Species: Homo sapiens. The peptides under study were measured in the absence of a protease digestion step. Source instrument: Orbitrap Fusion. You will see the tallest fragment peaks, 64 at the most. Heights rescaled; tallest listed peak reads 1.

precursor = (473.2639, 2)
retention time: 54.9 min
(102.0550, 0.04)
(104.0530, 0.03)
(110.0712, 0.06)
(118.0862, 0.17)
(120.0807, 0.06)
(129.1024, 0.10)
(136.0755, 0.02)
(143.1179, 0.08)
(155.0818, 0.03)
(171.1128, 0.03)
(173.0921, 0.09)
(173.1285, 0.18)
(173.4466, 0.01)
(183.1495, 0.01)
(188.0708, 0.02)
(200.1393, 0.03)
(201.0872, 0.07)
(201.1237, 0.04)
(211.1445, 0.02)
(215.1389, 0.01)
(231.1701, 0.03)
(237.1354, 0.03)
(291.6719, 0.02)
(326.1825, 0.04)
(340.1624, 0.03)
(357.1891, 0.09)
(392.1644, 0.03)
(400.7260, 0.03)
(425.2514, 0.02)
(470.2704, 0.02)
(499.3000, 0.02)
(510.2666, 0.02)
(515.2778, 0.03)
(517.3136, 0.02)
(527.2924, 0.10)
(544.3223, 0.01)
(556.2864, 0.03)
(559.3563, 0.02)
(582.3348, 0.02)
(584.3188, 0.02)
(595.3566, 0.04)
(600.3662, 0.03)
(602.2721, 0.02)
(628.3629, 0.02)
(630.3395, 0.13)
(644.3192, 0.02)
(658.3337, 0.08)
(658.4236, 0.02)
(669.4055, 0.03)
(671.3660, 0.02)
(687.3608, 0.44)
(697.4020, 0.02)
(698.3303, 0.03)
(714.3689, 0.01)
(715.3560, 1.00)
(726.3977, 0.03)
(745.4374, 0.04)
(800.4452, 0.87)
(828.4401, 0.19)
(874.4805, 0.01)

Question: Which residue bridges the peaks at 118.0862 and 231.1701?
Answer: The gap comes to 113.0839. The residue that fits is leucine or isoleucine (L/I), residue mass 113.0841.

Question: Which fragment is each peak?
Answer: 102.0550 [imm. E], 104.0530 [imm. M], 118.0862 [y1], 143.1179 [int LG-CO], 171.1128 [int LG], 173.0921 [a2], 201.0872 [b2], 231.1701 [y2], 340.1624 [b3-NH3], 357.1891 [b3], 470.2704 [b4], 499.3000 [a5], 510.2666 [b5-NH3], 527.2924 [b5], 630.3395 [a6], 658.3337 [b6], 687.3608 [a7], 698.3303 [b7-NH3], 715.3560 [b7], 745.4374 [y7], 800.4452 [a8], 828.4401 [b8], 874.4805 [y8]

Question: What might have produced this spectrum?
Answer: AERLGMGLV, 0.99

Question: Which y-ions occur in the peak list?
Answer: y1, y2, y7 and y8.

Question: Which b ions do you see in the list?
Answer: b2, b3, b4, b5, b6, b7 and b8.

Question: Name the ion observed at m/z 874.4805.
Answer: m/z 874.4805 = y8; the last 8 residues (ERLGMGLV), charge 1+.